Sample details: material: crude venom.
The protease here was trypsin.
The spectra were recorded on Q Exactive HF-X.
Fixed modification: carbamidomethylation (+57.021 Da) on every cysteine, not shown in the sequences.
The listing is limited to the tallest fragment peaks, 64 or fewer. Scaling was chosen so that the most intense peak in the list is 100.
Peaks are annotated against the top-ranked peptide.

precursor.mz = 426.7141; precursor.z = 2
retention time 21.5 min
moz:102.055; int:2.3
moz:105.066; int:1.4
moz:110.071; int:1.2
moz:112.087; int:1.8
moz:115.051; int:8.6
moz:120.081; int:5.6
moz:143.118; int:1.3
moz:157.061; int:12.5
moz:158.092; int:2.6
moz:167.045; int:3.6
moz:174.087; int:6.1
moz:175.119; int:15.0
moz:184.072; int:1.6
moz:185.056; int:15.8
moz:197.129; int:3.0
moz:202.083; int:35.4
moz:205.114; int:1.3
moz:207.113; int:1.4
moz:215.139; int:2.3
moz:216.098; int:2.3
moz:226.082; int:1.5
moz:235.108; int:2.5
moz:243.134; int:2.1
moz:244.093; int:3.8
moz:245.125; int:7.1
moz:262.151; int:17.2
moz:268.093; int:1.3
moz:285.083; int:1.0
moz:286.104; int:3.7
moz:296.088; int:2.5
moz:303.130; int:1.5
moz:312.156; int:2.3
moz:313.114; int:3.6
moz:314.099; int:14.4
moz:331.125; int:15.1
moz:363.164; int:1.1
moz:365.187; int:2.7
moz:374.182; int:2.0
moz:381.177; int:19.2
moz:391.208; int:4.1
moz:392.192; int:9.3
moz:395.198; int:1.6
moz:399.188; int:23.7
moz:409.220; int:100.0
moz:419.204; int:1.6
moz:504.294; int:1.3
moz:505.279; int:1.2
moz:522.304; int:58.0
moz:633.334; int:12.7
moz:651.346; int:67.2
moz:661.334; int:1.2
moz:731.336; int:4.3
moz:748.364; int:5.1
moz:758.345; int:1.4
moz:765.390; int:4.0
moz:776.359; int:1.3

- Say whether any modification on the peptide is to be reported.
  No, none to report.

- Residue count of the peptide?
  7 residues.

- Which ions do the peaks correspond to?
  175.119 [y1], 262.151 [y2], 409.220 [y3], 522.304 [y4], 651.346 [y5], 765.390 [y6], 202.083 [b2], 331.125 [b3], 158.092 [y1-17], 245.125 [y2-17], 391.208 [y3-18], 392.192 [y3-17], 504.294 [y4-18], 505.279 [y4-17], 633.334 [y5-18], 748.364 [y6-17], 184.072 [b2-18], 185.056 [b2-17], 313.114 [b3-18], 314.099 [b3-17], 174.087 [a2], 303.130 [a3], 207.113 [FS-28 internal], 215.139 [EI-28 internal], 216.098 [NE-28 internal], 226.082 [NE-18 internal], 235.108 [FS internal], 243.134 [EI internal], 244.093 [NE internal], 102.055 [imm E], 112.087 [imm R-17], 120.081 [imm F]

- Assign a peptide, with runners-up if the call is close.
  SNEIFSR (confidence 0.99)

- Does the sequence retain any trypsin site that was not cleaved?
  The peptide contains none.

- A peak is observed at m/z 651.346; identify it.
  m/z 651.346 is identified as y5, representing the last 5 residues (EIFSR), charge 1+.

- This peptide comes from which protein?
  Allergen Api m 6.03 / Api m 6.04 (P83563), residues 39 to 45.